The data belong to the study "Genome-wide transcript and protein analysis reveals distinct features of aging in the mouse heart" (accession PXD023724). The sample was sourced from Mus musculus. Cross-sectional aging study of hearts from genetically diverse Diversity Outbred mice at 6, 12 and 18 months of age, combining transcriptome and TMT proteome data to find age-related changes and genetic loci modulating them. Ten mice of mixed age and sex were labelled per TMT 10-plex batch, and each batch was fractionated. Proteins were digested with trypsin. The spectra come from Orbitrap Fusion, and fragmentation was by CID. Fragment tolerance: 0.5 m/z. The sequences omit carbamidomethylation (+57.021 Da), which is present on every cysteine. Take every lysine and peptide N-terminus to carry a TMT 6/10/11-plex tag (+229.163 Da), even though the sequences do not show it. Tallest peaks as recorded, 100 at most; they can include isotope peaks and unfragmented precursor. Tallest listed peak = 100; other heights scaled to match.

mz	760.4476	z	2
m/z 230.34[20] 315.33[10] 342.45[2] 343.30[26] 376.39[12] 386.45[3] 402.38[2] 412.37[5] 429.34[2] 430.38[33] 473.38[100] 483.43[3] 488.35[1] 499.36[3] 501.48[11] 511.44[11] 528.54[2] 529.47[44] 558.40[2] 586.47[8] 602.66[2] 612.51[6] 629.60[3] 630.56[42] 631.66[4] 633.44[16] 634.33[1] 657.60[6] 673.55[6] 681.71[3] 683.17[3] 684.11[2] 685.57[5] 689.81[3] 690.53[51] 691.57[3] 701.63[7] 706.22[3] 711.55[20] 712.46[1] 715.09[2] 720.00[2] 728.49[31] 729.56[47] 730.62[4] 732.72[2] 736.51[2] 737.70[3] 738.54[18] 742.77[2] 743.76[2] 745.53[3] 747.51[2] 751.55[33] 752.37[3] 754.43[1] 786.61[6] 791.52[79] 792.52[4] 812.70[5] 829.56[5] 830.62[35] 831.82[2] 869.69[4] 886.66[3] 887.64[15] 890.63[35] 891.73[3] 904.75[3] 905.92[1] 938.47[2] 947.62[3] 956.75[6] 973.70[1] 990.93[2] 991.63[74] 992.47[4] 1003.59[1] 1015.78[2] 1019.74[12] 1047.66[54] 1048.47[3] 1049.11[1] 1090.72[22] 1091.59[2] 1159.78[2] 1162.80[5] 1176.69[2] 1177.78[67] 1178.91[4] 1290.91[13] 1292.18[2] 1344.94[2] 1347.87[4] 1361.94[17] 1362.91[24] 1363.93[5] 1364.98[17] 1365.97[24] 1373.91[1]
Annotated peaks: y1 +K at 376.39; y2 +P at 473.38; y3 +C at 633.44; y4 +G at 690.53; y5 +T at 791.52; y6 +V at 890.63; y7 +T at 991.63; y8 +V at 1090.72; y9 +S at 1177.78; b1 +L at 343.30; b2 +S at 430.38; b3 +V at 529.47; b4 +T at 630.56; b5 +V at 729.56; b6 +T at 830.62; b7 +G at 887.64; b8 +C at 1047.66; y9-H2O at 1159.78; b2-H2O at 412.37; b3-H2O at 511.44; b4-H2O at 612.51; b5-H2O at 711.55; b6-H2O at 812.70; b7-H2O at 869.69; a1 at 315.33; a2 at 402.38; a3 at 501.48; a5 at 701.63; a8 at 1019.74; p-H2O++ at 751.55; b4 13C at 631.66; y3 13C at 634.33; y4 13C at 691.57; b5-H2O 13C at 712.46; b5 13C at 730.62; y5 13C at 792.52; b6 13C at 831.82; y6 13C at 891.73; y7 13C at 992.47; b8 13C at 1048.47; y8 13C at 1091.59; y9 13C at 1178.91
Interpretation: LSVTVTGCPK (0.99)
Formula: C61[13C]8H120N14[15N]2O19S
Theoretical neutral mass: 1518.8845 Da
Intensity explained: 75%
Cleavages seen: 9 of 9
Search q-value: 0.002
Observed mass: 1518.881 Da
Order not shown by the fragments: none